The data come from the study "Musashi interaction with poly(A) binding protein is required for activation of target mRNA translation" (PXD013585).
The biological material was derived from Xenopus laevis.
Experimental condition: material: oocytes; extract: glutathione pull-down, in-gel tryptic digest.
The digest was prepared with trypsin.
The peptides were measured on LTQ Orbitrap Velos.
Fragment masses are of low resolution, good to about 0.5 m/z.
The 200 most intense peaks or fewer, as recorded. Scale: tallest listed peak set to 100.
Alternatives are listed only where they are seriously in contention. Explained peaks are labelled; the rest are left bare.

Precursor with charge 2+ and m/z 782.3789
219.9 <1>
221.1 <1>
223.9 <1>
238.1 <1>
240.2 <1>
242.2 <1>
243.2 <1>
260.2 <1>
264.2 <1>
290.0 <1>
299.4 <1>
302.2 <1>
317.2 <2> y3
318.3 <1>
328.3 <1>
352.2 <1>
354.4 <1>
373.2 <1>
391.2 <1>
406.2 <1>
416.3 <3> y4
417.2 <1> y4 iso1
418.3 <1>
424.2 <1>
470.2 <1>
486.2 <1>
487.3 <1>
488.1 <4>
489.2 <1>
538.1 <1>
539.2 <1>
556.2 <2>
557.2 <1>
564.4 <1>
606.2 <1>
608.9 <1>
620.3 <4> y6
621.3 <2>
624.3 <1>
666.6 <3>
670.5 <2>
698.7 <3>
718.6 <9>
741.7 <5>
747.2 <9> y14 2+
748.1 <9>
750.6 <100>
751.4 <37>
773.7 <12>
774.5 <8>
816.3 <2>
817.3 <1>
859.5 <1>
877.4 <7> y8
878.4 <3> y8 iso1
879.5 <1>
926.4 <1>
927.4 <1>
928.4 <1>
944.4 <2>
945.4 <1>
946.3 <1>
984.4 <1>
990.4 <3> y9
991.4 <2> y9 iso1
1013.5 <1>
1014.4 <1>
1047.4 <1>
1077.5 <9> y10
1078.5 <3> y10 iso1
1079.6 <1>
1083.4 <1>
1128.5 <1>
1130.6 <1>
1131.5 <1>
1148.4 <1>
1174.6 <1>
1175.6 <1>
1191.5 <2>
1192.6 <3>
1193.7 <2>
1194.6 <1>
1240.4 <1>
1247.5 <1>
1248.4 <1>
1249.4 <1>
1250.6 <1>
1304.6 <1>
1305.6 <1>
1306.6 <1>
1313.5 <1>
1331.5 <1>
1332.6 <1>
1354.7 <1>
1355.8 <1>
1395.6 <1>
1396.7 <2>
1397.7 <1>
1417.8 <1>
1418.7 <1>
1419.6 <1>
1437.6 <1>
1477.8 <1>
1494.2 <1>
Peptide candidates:
* APGM(+15.99)NSIEQGM(+15.99)VGLK | 99%
PTMs: oxidation on M4 and oxidation on M11 | Chemical formula: C64H110N18O23S2 | Matched intensity: 16% | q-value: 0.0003